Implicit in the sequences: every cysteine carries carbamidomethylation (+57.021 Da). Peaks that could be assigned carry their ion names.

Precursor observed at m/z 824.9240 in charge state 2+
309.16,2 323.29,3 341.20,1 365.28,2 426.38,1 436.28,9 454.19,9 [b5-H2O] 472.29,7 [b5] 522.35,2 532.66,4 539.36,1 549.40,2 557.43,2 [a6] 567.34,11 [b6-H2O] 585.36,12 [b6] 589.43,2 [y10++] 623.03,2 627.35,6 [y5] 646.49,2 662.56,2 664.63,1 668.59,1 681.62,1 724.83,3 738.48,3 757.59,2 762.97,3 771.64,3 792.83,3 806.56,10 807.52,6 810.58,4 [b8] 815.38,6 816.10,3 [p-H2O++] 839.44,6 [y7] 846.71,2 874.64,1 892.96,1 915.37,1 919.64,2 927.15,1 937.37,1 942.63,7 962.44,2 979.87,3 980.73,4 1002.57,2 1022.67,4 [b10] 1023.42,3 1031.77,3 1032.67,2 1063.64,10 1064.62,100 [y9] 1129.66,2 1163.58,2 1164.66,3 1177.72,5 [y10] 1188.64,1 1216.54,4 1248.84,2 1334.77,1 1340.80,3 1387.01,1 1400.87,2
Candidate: SLLSAIPQPDPESER[+10.0083] (99%)
PTMs: a heavy SILAC label on R15; Elemental formula: C64[13C]6H115N15[15N]4O26; Monoisotopic mass: 1647.8343 Da; Precursor error: -0.5 ppm; Protein match: Oligopeptide ABC transporter, ATP-binding protein (oppF, A0A0H3KBU5); Position in protein: 252-266; Protein's organism: Staphylococcus aureus; Order not shown by the fragments: S1-A5, P7-Q8, P9-D10, P11-R15

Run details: The sample was sourced from Staphylococcus aureus subsp. aureus str. Newman. Recorded for this sample: strain: Newman; material: cells; medium: chemically defined medium without methionine; treatment: methionine addition after methionine deprivation; dose: 10 mM methionine. Peptides were produced with trypsin as the protease. Fragments were measured at unit resolution, so match them within 0.5 m/z.